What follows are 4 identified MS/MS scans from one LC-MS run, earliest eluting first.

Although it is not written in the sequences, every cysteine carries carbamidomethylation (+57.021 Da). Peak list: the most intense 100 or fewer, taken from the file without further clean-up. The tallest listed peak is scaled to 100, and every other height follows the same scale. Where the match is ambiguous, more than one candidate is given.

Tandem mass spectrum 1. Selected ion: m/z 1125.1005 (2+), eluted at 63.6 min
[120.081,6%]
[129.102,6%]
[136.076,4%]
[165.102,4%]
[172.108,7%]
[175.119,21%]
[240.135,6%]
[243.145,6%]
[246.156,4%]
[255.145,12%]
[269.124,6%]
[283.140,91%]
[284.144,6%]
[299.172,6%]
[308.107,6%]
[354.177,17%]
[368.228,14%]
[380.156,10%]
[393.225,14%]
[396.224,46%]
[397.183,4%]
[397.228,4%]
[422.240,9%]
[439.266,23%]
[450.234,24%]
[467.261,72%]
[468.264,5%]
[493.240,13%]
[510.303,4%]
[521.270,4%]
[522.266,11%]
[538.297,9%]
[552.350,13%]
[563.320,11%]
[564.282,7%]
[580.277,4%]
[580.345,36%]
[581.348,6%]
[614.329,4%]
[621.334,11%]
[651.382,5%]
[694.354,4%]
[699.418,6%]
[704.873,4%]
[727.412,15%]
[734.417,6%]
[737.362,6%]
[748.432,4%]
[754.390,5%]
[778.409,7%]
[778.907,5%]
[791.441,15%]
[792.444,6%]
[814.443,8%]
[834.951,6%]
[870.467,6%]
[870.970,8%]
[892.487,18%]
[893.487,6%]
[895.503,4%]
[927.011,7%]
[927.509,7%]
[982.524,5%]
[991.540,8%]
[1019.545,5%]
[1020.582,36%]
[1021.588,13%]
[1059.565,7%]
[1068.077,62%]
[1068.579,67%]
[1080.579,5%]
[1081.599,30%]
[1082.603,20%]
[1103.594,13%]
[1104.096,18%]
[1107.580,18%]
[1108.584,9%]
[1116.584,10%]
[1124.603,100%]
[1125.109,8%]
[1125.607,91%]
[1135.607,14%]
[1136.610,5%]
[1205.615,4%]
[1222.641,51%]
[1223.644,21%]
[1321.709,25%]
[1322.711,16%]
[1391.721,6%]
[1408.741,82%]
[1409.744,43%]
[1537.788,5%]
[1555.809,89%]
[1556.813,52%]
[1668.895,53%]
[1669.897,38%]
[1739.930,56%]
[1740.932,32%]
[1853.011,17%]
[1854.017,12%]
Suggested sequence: [Carbamyl]-APGQLALFSVSDKTGLVEFAR
Certainty: 0.99
Next best: nothing close
Theoretical neutral mass: 2248.1852 Da | Order not fixed by the main ion series: none
Fragment annotation: 120.081 -> immonium F, 175.119 -> y1, 246.156 -> y2, 269.124 -> b3, 283.140 -> internal PGQ, 284.144 -> internal PGQ+i, 299.172 -> internal GQL, 380.156 -> b4-17, 393.225 -> y3, 396.224 -> internal PGQL, 397.183 -> b4, 397.228 -> internal PGQL+i, 467.261 -> internal PGQLA, 468.264 -> internal PGQLA+i, 493.240 -> b5-17, 522.266 -> y4, 564.282 -> b6-17, 580.345 -> internal PGQLAL, 581.348 -> internal PGQLAL+i, 621.334 -> y5, 704.873 -> y13(2+), 734.417 -> y6, 778.409 -> y14(2+), 778.907 -> y14(2+)+i, 791.441 -> y7, 792.444 -> y7+i, 834.951 -> y15(2+), 870.467 -> y16(2+), 870.970 -> y16(2+)+i, 892.487 -> y8, 893.487 -> y8+i, 927.011 -> y17(2+), 927.509 -> y17(2+)+i, 982.524 -> y18-17(2+), 1019.545 -> y19(2+), 1020.582 -> y9, 1021.588 -> y9+i, 1059.565 -> y20-17(2+), 1068.077 -> y20(2+), 1068.579 -> y20(2+)+i, 1116.584 -> precursor-17(2+), 1135.607 -> y10, 1136.610 -> y10+i, 1205.615 -> y11-17, 1222.641 -> y11, 1223.644 -> y11+i, 1321.709 -> y12, 1322.711 -> y12+i, 1391.721 -> y13-17, 1408.741 -> y13, 1409.744 -> y13+i, 1537.788 -> y14-18, 1555.809 -> y14, 1556.813 -> y14+i, 1668.895 -> y15, 1669.897 -> y15+i, 1739.930 -> y16, 1740.932 -> y16+i, 1853.011 -> y17, 1854.017 -> y17+i

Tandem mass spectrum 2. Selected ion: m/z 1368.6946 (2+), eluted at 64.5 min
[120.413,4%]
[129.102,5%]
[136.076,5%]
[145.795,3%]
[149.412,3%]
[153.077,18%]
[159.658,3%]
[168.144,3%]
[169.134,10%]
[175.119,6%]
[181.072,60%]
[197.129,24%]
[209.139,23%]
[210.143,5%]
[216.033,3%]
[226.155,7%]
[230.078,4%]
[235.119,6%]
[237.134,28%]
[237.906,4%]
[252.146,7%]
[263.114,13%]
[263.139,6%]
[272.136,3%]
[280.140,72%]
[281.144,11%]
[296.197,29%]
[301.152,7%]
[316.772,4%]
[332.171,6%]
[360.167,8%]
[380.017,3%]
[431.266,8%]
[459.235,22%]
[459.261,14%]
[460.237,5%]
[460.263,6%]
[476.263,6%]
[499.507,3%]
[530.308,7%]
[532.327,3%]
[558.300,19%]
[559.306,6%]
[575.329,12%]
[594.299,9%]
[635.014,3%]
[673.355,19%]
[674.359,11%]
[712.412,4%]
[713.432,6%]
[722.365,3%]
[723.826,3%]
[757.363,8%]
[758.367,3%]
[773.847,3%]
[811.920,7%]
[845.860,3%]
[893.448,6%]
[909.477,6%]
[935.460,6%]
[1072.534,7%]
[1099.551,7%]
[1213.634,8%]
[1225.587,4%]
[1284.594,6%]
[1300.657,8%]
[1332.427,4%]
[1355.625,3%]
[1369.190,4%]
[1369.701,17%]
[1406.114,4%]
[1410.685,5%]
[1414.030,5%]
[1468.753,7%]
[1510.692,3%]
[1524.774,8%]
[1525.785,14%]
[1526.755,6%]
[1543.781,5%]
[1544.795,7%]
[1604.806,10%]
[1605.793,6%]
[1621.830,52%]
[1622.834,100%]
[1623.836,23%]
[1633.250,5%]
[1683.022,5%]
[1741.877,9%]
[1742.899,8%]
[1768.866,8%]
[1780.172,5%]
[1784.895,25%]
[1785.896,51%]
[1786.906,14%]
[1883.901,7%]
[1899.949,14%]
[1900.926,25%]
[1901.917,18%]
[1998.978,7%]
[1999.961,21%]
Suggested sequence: [Carbamyl]-HVPVVYVDYPGPASLTQIYGTFNR
Certainty: 0.99
Next best: nothing close
Theoretical neutral mass: 2735.3708 Da | Order not fixed by the main ion series: P3-V4, V7-D8, P10-L15, T16-I18, G20-N23
Fragment annotation: 136.076 -> immonium Y, 153.077 -> a1, 175.119 -> y1, 181.072 -> b1, 252.146 -> a2, 272.136 -> y2-17, 280.140 -> b2, 281.144 -> b2+i, 296.197 -> internal VPV, 459.261 -> internal PVVY, 460.263 -> internal PVVY+i, 476.263 -> b4, 575.329 -> b5, 594.299 -> y5, 673.355 -> internal PVVYVD, 674.359 -> internal PVVYVD+i, 757.363 -> y6, 758.367 -> y6+i, 1072.534 -> y19-18(2+), 1099.551 -> y9, 1604.806 -> y15-17, 1621.830 -> y15, 1622.834 -> y15+i, 1623.836 -> y15+2i, 1784.895 -> y16, 1785.896 -> y16+i, 1786.906 -> y16+2i, 1998.978 -> y18

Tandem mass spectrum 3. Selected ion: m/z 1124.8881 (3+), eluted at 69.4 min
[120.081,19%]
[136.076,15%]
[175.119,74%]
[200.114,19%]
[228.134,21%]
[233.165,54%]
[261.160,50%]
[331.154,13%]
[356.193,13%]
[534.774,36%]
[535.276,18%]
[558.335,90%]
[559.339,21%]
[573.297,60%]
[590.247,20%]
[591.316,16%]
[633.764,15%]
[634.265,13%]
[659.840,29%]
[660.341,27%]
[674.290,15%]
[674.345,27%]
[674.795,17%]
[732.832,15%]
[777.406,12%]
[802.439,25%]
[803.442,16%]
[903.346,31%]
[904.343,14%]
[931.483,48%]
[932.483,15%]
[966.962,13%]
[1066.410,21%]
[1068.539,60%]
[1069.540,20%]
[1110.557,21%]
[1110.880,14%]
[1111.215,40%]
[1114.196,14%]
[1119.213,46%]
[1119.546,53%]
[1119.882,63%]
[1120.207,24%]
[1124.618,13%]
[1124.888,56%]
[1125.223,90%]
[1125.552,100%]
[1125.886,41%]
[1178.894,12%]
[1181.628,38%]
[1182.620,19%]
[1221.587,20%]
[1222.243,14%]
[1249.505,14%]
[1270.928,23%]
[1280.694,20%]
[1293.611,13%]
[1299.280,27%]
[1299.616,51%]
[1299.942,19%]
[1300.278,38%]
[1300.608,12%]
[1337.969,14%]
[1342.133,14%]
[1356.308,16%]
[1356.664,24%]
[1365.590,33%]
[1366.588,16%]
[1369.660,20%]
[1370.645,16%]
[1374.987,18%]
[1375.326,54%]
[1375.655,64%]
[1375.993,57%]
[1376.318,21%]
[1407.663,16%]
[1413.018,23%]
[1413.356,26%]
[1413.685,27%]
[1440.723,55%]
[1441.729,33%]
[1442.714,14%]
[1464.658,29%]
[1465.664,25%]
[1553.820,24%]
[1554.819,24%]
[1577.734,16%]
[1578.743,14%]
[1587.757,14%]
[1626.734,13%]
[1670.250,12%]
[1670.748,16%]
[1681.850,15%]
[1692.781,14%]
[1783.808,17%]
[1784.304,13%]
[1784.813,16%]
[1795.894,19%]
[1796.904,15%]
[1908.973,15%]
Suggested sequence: [Carbamyl]-RMPCAEDYLSVVLNQLCVLHEKTPVSDR
Certainty: 0.99
Next best: nothing close
Theoretical neutral mass: 3371.6425 Da | Order not fixed by the main ion series: P3-D7, P24-D27
Fragment annotation: 136.076 -> immonium Y, 175.119 -> y1, 200.114 -> b1, 228.134 -> internal LN, 331.154 -> b2, 356.193 -> internal LNQ, 534.774 -> y9(2+), 535.276 -> y9(2+)+i, 573.297 -> y5, 590.247 -> b9(2+), 591.316 -> y10(2+), 633.764 -> b10(2+), 634.265 -> b10(2+)+i, 674.290 -> b11-18(2+), 674.345 -> y6, 674.795 -> b11-18(2+)+i, 732.832 -> b12(2+), 777.406 -> y13(2+), 802.439 -> y7, 803.442 -> y7+i, 903.346 -> b7, 904.343 -> b7+i, 931.483 -> y8, 932.483 -> y8+i, 966.962 -> b16(2+), 1066.410 -> b8, 1068.539 -> y9, 1069.540 -> y9+i, 1119.213 -> precursor-17(3+), 1119.546 -> precursor-17(3+)+i, 1119.882 -> precursor-17(3+)+2i, 1120.207 -> precursor-17(3+)+3i, 1124.888 -> precursor(3+), 1125.223 -> precursor(3+)+i, 1125.552 -> precursor(3+)+2i, 1125.886 -> precursor(3+)+3i, 1181.628 -> y10, 1221.587 -> b20(2+), 1249.505 -> b10-17, 1280.694 -> y11, 1365.590 -> b11, 1366.588 -> b11+i, 1440.723 -> y12, 1441.729 -> y12+i, 1464.658 -> b12, 1465.664 -> b12+i, 1553.820 -> y13, 1554.819 -> y13+i, 1577.734 -> b13, 1578.743 -> b13+i, 1681.850 -> y14, 1795.894 -> y15, 1796.904 -> y15+i

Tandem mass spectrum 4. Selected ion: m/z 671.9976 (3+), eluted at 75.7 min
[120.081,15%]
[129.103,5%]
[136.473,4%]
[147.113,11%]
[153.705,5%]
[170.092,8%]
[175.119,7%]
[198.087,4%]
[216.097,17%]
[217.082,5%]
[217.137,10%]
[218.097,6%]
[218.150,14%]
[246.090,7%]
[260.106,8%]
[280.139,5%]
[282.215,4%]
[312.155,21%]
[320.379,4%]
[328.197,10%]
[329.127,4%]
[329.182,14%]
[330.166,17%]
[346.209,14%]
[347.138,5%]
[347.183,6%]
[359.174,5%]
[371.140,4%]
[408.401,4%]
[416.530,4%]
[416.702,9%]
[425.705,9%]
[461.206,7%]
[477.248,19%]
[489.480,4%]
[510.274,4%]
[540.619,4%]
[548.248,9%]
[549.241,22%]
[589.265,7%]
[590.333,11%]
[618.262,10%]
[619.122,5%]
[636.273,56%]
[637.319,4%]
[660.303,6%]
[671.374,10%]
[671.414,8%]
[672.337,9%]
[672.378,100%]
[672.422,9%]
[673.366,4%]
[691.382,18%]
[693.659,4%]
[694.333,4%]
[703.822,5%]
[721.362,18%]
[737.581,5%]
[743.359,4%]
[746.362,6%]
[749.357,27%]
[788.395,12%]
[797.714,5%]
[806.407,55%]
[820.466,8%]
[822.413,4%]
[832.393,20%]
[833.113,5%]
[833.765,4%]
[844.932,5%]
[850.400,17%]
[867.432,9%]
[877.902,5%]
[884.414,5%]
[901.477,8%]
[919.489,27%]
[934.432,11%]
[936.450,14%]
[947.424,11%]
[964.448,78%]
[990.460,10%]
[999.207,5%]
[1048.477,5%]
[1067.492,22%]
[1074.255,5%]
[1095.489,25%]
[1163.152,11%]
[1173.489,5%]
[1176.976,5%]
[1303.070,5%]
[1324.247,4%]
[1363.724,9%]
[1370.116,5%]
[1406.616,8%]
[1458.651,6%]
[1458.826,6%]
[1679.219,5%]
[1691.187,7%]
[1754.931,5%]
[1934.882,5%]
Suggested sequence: [Carbamyl]-FRSDSITNMLDTLMQAK
Certainty: 0.99
Next best: nothing close
Theoretical neutral mass: 2012.9659 Da | Order not fixed by the main ion series: F1-R2, S3-D4
Fragment annotation: 120.081 -> immonium F, 129.103 -> y1-18, 147.113 -> y1, 198.087 -> internal TN-18, 216.097 -> internal TN, 217.082 -> internal DT, 218.097 -> internal NM-28, 218.150 -> y2, 246.090 -> internal NM, 260.106 -> internal MQ, 312.155 -> internal LDT-18, 328.197 -> y3-18, 329.127 -> internal TNM-18, 329.182 -> y3-17, 330.166 -> internal LDT, 346.209 -> y3, 347.138 -> internal TNM, 347.183 -> b2, 359.174 -> internal NML, 416.702 -> b7-18(2+), 425.705 -> b7(2+), 461.206 -> internal MLDT, 477.248 -> y4, 548.248 -> b9(2+), 549.241 -> b4, 590.333 -> y5, 618.262 -> b5-18, 636.273 -> b5, 691.382 -> y6, 703.822 -> b12-18(2+), 721.362 -> a6, 749.357 -> b6, 788.395 -> y7-18, 806.407 -> y7, 822.413 -> a7, 832.393 -> b7-18, 850.400 -> b7, 901.477 -> y8-18, 919.489 -> y8, 934.432 -> b16(2+), 936.450 -> a8, 947.424 -> b8-17, 964.448 -> b8, 1067.492 -> a9, 1095.489 -> b9

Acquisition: This sample is of Homo sapiens origin. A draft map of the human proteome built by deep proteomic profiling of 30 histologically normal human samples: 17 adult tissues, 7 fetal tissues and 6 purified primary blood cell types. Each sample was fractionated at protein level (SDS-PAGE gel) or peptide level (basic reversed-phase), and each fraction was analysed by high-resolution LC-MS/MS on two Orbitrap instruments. Conditions of this sample: clinical group: histologically normal; time: fetal; material: testis; extract: basic reversed-phase peptide fractionation; method: basic reversed-phase fractionation, LTQ Orbitrap Elite; fraction: 02. The enzyme used for digestion was trypsin. MS/MS fragmentation: HCD.